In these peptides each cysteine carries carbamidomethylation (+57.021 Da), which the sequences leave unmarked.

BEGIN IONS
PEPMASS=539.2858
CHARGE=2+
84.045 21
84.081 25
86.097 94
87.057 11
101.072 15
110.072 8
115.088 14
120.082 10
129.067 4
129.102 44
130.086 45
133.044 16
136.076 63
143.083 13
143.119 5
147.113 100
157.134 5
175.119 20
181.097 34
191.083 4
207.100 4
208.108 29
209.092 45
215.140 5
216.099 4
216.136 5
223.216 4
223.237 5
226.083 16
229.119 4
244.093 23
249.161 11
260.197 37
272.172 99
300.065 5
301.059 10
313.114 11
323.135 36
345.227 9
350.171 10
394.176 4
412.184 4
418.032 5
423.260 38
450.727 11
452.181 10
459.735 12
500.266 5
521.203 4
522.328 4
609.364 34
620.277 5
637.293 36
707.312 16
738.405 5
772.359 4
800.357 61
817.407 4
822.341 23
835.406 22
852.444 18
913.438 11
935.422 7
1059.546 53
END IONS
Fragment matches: 147.113 y1 +K | 260.197 y2 +I | 423.260 y3 +Y | 522.328 y4 +V | 609.364 y5 +S | 738.405 y6 +E | 852.444 y7 +N | 129.102 y1-H2O | 130.086 y1-NH3 | 208.108 b2-H2O | 209.092 b2-NH3 | 323.135 b3-NH3 | 452.181 b4-NH3 | 637.293 b6-H2O | 800.357 b7-H2O | 913.438 b8-H2O | 101.072 a1 | 216.099 int NE-CO | 226.083 int NE-H2O | 244.093 int NE | 350.171 int SVY | 84.045 E-H2O immonium | 84.081 K-NH3 immonium | 86.097 L/I immonium | 87.057 N immonium | 136.076 Y immonium
Best candidate: QPNESVYIK
Chance of being right: 0.90
Close rivals: none
Elemental formula: C48H76N12O16
Monoisotopic mass: 1076.5502 Da
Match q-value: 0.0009
From protein: Glucose-6-phosphate 1-dehydrogenase (BJF96_g4706, A0A2J8CK83)
Position in protein: 378-386
Organism: Verticillium dahliae
Specificity: one end was not made by the enzyme
Order not fixed by the main ion series: Q1-P2

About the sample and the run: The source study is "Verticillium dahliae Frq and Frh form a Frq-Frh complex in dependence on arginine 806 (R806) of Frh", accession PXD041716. Organism of origin: Verticillium dahliae JR2. Recorded for this sample: strain: JR2; material: mycelium; medium: simulated xylem medium; time: 2 days; extract: GFP pull-down eluate. Digestion enzyme: trypsin. Recorded on Q Exactive HF. Note that fragments of known charge are reported as if singly charged.